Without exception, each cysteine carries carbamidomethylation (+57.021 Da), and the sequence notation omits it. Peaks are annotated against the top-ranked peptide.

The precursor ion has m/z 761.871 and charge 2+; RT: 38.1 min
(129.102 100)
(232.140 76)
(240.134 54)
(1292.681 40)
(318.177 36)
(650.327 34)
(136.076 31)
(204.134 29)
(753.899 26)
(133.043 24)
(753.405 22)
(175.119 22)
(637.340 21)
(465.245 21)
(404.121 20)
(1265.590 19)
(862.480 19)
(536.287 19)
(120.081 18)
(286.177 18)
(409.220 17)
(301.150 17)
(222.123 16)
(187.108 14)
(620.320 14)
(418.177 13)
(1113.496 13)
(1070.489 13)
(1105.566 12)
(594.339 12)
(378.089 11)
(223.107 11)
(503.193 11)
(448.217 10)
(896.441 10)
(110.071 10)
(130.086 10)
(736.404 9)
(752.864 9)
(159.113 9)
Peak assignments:
- 129.10: y1-H2O
- 240.13: b2-H2O
- 318.18: y3
- 650.33: y6
- 204.13: y2
- 133.04: imm C(cam)
- 465.25: y4
- 1265.59: y11
- 862.48: y8
- 536.29: y5
- 120.08: imm F
- 301.15: y3-NH3
- 187.11: y2-NH3
- 418.18: b3
- 1105.57: y10
- 503.19: internal-CDQV
- 448.22: y4-NH3
- 130.09: y1-NH3
- 752.86: prec-H2O^2
Best candidate: EKCDQVINAFNGK
Certainty: high
Modifications: only the fixed ones
Elemental formula: C64H103N19O22S
Calculated mass: 1521.7246 Da
Cleavages seen: 8 of 12
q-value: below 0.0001
Protein: RRM domain-containing protein (DPMN_063662, A0A9D4CAY4)
Location: 170-182
Protein's organism: Dreissena polymorpha
Measured neutral mass: 1521.727 Da

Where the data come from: The sample was obtained from Dreissena polymorpha. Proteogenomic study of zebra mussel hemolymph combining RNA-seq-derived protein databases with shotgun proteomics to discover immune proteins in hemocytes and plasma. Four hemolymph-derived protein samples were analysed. Enzyme: trypsin. Data were collected on Q Exactive.